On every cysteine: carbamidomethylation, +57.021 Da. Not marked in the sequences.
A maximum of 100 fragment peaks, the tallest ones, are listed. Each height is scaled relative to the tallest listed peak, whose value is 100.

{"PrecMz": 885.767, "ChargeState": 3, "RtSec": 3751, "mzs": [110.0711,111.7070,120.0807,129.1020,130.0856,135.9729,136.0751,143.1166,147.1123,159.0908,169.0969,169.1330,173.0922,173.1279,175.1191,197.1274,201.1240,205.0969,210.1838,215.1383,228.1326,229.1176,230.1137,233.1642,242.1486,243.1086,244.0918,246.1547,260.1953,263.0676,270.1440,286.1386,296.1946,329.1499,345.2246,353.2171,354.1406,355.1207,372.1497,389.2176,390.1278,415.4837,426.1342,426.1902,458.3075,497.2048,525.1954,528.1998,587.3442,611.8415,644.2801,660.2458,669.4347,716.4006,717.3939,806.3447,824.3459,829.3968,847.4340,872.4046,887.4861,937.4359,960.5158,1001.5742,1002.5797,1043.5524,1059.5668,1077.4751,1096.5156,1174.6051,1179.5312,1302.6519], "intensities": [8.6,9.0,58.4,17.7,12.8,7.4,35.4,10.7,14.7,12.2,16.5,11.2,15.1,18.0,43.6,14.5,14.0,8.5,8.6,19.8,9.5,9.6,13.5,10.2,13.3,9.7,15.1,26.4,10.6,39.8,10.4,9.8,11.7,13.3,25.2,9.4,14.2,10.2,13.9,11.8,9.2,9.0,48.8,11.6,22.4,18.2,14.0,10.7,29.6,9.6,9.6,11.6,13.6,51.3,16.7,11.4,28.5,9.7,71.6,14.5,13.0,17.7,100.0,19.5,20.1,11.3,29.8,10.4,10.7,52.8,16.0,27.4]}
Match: M[Oxidation]DYVEGLLSSNQQDVLMEEIVAR
Probability correct: 90%
Not ruled out: -
Modifications: oxidation on M1 | Formula: C112H183N29O41S2 | Calculated monoisotopic mass: 2654.2568 Da | Explained intensity: 56% | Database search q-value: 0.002 | Observed mass: 2654.279 Da
Peak assignments: y1 (175.1191) | y2 (246.1547) | y3 (345.2246) | y4 (458.3075) | y5 (587.3442) | y6 (716.4006) | y7 (847.4340) | y8 (960.5158) | y9 (1059.5668) | y10 (1174.6051) | y11 (1302.6519) | b2 (263.0676) | b3 (426.1342) | b4 (525.1954) | b7 (824.3459) | b8 (937.4359) | b7-H2O (806.3447) | a4 (497.2048) | int(LS-CO) (173.1279) | int(LS) (201.1240) | int(VE) (229.1176) | int(NQ) (243.1086) | int(QD) (244.0918) | int(VEG) (286.1386) | int(QQD) (372.1497) | Y immonium (136.0751)

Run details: The digestion used trypsin. Instrument: Q Exactive (fragmentation by HCD).